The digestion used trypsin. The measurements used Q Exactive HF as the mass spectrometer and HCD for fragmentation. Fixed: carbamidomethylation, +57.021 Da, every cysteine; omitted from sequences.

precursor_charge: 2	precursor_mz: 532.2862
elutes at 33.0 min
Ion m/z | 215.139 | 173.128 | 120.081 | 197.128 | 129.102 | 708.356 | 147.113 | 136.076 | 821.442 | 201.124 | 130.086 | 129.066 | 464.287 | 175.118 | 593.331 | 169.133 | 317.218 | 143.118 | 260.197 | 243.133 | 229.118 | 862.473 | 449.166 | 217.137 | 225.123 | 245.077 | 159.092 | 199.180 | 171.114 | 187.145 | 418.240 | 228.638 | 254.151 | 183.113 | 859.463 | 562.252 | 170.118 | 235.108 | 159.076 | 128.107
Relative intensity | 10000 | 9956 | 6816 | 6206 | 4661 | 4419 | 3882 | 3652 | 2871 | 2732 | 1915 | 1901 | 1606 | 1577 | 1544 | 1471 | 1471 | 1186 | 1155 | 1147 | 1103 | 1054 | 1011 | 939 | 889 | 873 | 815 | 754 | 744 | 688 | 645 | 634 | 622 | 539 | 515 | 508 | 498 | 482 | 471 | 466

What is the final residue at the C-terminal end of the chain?
K, that is, lysine.

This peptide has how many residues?
The peptide has 9 residues.

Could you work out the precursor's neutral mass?
1062.558 Da, obtained as 2 × (m/z − 1.00728).

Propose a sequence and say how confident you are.
1) EIIDEFGLK (confidence 99%)

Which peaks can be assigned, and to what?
{"immonium F": 120.081, "y1-H2O": 129.102, "y1-NH3": 130.086, "int(GL-CO)": 143.118, "y1": 147.113, "int(GL)": 171.114, "int(ID-CO)": 201.124, "a2": 215.139, "b2-H2O": 225.123, "int(ID)": 229.118, "b2": 243.133, "int(DE)": 245.077, "y2": 260.197, "y3": 317.218, "int(DEFG)": 449.166, "y4": 464.287, "y5": 593.331, "y6": 708.356, "y7": 821.442}